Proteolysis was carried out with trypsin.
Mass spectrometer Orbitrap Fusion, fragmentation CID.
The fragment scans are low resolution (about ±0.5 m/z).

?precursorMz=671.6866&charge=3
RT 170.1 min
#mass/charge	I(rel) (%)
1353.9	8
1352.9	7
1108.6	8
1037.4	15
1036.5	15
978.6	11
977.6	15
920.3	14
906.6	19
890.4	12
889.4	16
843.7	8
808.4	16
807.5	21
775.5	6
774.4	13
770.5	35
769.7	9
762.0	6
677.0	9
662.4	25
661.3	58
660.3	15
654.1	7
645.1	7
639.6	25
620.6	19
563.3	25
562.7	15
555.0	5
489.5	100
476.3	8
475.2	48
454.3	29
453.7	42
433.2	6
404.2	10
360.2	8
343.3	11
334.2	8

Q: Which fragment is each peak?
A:
- 360.2: y3
- 475.2: y4
- 661.3: y5
- 774.4: y6
- 889.4: y7
- 1036.5: y8
- 1353.9: y11
- 343.3: b1
- 660.3: b4
- 807.5: b5
- 404.2: b5^2+
- 906.6: b6
- 453.7: b6^2+
- 977.6: b7
- 489.5: b7^2+
- 562.7: b8^2+
- 620.6: b9^2+
- 1352.9: b10
- 677.0: b10^2+
- 920.3: b14^2+
- 476.3: y4 isotope
- 662.4: y5 isotope
- 775.5: y6 isotope
- 978.6: b7 isotope

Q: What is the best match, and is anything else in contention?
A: (+229.16)-LPGYFVAFDLWDNAR
How sure: secure

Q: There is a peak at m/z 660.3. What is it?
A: m/z 660.3, ion b4, the first 4 residues (LPGY), charge 1+.